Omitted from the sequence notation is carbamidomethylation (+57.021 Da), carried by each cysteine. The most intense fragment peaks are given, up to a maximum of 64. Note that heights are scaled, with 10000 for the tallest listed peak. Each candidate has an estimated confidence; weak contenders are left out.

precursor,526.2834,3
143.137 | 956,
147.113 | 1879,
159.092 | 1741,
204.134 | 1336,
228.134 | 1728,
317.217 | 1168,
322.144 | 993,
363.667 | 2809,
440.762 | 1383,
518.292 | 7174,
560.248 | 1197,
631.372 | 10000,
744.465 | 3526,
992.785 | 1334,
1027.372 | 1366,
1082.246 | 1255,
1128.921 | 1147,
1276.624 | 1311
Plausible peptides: {"ACGTGLTTALLSNLGK": "90%"}
Molecular formula: C66H117N19O23S; Monoisotopic mass: 1575.8290 Da; Precursor mass error: -0.4 ppm; Intensity explained: 66%; Bonds covered: 7 of 15; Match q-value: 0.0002; From protein: DNA polymerase V (CELE_K04C2.2, Q21210); Taxon: Caenorhabditis elegans; Measured neutral mass: 1575.828 Da
Peak annotations:
mz,ion
147.113,y1
204.134,y2
228.134,NL internal
317.217,y3
518.292,y5
560.248,b6
631.372,y6
744.465,y7

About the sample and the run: Taxonomy: Caenorhabditis elegans. Recorded for this sample: material: whole worm lysate, RNA bait pulldown; time: gravid adult; medium: NGM plates with E. coli HB101. The protein sample was treated with trypsin for digestion. Which instrument? Q Exactive. These are deconvoluted peaks, so an ion of higher charge, the precursor included, can appear at its 1+ m/z.